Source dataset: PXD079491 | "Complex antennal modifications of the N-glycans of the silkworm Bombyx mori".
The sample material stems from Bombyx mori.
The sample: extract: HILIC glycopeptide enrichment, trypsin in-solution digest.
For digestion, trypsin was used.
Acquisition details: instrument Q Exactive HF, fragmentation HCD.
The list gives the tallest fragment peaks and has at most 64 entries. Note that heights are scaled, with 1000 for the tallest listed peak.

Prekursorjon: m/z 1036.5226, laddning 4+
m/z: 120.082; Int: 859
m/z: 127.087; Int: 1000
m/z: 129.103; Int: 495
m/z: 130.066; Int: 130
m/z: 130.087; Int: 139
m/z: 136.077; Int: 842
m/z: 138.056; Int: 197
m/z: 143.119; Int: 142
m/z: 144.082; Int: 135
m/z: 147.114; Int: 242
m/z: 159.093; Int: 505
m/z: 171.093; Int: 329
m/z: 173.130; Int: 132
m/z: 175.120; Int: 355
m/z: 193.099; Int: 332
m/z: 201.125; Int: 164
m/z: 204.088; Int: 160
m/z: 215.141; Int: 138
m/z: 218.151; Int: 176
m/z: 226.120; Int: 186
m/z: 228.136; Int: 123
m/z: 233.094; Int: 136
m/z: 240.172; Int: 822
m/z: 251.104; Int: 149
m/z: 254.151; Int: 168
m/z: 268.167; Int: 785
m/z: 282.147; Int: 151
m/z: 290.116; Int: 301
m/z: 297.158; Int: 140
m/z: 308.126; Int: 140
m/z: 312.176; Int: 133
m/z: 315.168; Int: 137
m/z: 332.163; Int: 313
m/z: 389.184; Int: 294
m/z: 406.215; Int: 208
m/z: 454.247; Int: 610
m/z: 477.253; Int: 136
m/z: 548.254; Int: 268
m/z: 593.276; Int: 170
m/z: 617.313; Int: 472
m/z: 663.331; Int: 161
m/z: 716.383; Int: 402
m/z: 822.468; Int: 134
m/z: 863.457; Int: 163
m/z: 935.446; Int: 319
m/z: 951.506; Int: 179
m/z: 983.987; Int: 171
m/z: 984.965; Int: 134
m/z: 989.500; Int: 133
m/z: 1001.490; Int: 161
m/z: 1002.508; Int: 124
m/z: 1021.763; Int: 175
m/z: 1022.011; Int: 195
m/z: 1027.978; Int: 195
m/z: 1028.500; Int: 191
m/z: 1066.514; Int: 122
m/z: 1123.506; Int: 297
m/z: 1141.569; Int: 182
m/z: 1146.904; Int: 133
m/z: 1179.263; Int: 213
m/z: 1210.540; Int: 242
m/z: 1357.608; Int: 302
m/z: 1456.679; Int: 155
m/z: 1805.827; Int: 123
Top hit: [Carbamidomethyl]-YSVWIGGSILASLSTFQQM[Oxidation]WISKQEYDESGPGIVHR, speculative, 30%
Fragment annotation:
m/z: 120.082; Int: 859 (F immonium)
m/z: 127.087; Int: 1000 (none)
m/z: 129.103; Int: 495 (none)
m/z: 130.066; Int: 130 (none)
m/z: 130.087; Int: 139 (none)
m/z: 136.077; Int: 842 (Y immonium)
m/z: 138.056; Int: 197 (none)
m/z: 143.119; Int: 142 (none)
m/z: 144.082; Int: 135 (none)
m/z: 147.114; Int: 242 (none)
m/z: 159.093; Int: 505 (W immonium)
m/z: 171.093; Int: 329 (none)
m/z: 173.130; Int: 132 (none)
m/z: 175.120; Int: 355 (y1)
m/z: 193.099; Int: 332 (a1)
m/z: 201.125; Int: 164 (none)
m/z: 204.088; Int: 160 (none)
m/z: 215.141; Int: 138 (none)
m/z: 218.151; Int: 176 (none)
m/z: 226.120; Int: 186 (none)
m/z: 228.136; Int: 123 (internal-IGG)
m/z: 233.094; Int: 136 (none)
m/z: 240.172; Int: 822 (none)
m/z: 251.104; Int: 149 (none)
m/z: 254.151; Int: 168 (none)
m/z: 268.167; Int: 785 (internal-PGI)
m/z: 282.147; Int: 151 (none)
m/z: 290.116; Int: 301 (b2-H2O)
m/z: 297.158; Int: 140 (none)
m/z: 308.126; Int: 140 (b2)
m/z: 312.176; Int: 133 (y2)
m/z: 315.168; Int: 137 (internal-IGGS)
m/z: 332.163; Int: 313 (none)
m/z: 389.184; Int: 294 (b3-H2O)
m/z: 406.215; Int: 208 (none)
m/z: 454.247; Int: 610 (none)
m/z: 477.253; Int: 136 (none)
m/z: 548.254; Int: 268 (none)
m/z: 593.276; Int: 170 (b4)
m/z: 617.313; Int: 472 (none)
m/z: 663.331; Int: 161 (none)
m/z: 716.383; Int: 402 (none)
m/z: 822.468; Int: 134 (y8)
m/z: 863.457; Int: 163 (none)
m/z: 935.446; Int: 319 (none)
m/z: 951.506; Int: 179 (y9)
m/z: 983.987; Int: 171 (none)
m/z: 984.965; Int: 134 (none)
m/z: 989.500; Int: 133 (none)
m/z: 1001.490; Int: 161 (none)
m/z: 1002.508; Int: 124 (b9-H2O)
m/z: 1021.763; Int: 175 (none)
m/z: 1022.011; Int: 195 (none)
m/z: 1027.978; Int: 195 (none)
m/z: 1028.500; Int: 191 (none)
m/z: 1066.514; Int: 122 (none)
m/z: 1123.506; Int: 297 (none)
m/z: 1141.569; Int: 182 (none)
m/z: 1146.904; Int: 133 (none)
m/z: 1179.263; Int: 213 (none)
m/z: 1210.540; Int: 242 (none)
m/z: 1357.608; Int: 302 (none)
m/z: 1456.679; Int: 155 (none)
m/z: 1805.827; Int: 123 (none)